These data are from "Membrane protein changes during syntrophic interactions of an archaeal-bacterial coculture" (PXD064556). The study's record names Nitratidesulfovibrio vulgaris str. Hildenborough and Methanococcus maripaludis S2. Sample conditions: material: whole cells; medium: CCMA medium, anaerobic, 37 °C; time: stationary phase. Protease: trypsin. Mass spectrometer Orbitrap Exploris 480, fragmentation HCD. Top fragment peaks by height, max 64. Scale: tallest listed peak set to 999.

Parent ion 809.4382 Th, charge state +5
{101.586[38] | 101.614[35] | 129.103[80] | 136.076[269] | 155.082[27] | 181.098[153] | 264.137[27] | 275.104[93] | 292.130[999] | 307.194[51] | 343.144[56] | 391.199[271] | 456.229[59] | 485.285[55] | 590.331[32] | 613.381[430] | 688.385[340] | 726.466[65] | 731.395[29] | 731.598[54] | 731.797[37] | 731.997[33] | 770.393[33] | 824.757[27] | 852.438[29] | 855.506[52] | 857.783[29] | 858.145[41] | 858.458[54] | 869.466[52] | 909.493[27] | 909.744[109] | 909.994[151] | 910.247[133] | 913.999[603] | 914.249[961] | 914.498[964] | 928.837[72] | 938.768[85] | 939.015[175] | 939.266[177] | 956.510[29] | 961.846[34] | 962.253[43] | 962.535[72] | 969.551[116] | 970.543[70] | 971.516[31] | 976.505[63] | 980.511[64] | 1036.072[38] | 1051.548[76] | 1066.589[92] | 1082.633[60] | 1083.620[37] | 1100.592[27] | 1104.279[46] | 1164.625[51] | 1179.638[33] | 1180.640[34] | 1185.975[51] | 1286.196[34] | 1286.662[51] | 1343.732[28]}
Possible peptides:
* YQVPGGMLSNLVSQLKEQGALDKFEEVLNEIPNVRK (highly likely)
Modified residues: none
Precursor error: +8.6 ppm
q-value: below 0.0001
Protein match: Pyruvate carboxylase subunit B (pycB, Q6M0D1)
Organism: Methanococcus maripaludis
Marked peaks: 292.13 [b2], 613.38 [y5], 391.20 [b3], 136.08 [imm(Y)], 969.55 [y8], 275.10 [b2-NH3], 1066.59 [y28^3+], 129.10 [y1-H2O], 928.84 [y24^3+], 726.47 [y6], 1082.63 [y9], 456.23 [int. PGGML], 343.14 [int. PGGM], 485.29 [y8^2+], 858.46 [b16^2+], 731.60 [y33^5+ isotope], 855.51 [y7], 1164.63 [y20^2+], 307.19 [y5^2+], 1185.98 [y32^3+], 1104.28 [y29^3+], 1036.07 [y18^2+], 731.80 [y33^5+ 2nd isotope], 961.85 [y25^3+], 732.00 [y33^5+ 3rd isotope], 731.40 [y33^5+], 264.14 [a2]